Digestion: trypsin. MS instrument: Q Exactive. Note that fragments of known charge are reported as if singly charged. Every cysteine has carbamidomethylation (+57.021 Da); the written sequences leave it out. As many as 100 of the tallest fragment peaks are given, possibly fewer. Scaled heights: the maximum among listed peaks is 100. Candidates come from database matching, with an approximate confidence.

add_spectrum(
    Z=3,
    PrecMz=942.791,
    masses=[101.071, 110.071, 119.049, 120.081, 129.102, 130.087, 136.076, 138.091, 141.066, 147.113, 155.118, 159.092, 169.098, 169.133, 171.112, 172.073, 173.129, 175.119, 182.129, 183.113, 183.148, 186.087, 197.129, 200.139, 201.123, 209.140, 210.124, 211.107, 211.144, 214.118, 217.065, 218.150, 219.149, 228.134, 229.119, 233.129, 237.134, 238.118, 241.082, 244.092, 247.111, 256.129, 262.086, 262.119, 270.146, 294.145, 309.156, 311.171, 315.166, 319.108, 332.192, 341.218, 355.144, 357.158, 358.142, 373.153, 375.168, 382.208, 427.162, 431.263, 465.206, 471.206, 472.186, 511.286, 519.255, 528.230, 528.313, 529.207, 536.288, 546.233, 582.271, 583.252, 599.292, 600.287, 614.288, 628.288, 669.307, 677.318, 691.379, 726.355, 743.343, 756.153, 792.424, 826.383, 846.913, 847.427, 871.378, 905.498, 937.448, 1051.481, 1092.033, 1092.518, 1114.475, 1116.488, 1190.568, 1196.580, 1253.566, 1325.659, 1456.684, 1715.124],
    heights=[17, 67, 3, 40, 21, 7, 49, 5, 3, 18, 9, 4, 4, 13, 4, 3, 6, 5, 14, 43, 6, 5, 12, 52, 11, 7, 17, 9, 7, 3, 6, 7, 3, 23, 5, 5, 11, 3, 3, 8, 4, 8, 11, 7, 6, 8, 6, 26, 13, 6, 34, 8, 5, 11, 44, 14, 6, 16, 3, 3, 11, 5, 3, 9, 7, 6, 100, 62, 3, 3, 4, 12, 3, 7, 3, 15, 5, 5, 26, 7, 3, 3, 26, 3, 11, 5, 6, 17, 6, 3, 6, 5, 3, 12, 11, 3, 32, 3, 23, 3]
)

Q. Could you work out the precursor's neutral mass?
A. Mass (neutral) 2825.351 Da, computed as (m/z − 1.00728) × 3.

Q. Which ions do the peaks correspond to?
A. 101.071 a1 | 110.071 imm H | 120.081 imm F | 129.102 y1-H2O | 130.087 y1-NH3 | 136.076 imm Y | 147.113 y1 | 169.133 int. PV-CO | 172.073 int. NG | 186.087 int. NA | 197.129 int. PV | 200.139 a2 | 201.123 y2-NH3 | 209.140 int. VH-CO | 210.124 b2-H2O | 211.107 b2-NH3 | 214.118 int. VN | 218.150 y2 | 228.134 b2 | 237.134 int. VH | 244.092 int. GDA | 247.111 int. VM[+15.9949] | 262.086 int. M[+15.9949]N | 311.171 b3-CH4SO | 315.166 y3-NH3 | 319.108 int. M[+15.9949]NG | 332.192 y3 | 357.158 b3-H2O | 358.142 b3-NH3 | 375.168 b3 | 382.208 int. PVNA | 431.263 y4 | 471.206 b4-H2O | 472.186 b4-NH3 | 511.286 y5-NH3 | 528.230 b5-H2O | 528.313 y5 | 529.207 b5-NH3 | 546.233 b5 | 677.318 b13-NH3²⁺ | 691.379 y6 | 792.424 y7 | 846.913 y14²⁺ | 905.498 y8 | 1253.566 b12-H2O | 1325.659 y11

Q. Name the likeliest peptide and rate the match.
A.
1. QVM[+15.9949]NGVGDAFVHVMEQYLTYPVNAK, probability 99%

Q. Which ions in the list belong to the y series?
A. y1, y2, y3, y4, y5, y6, y7, y8, y11 and y14.

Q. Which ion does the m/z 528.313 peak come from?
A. The peak at m/z 528.313 comes from y5, that is, the last 5 residues (PVNAK), charge 1+.

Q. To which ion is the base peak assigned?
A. The peak at m/z 528.313 belongs to y5, i.e. the last 5 residues (PVNAK), charge 1+.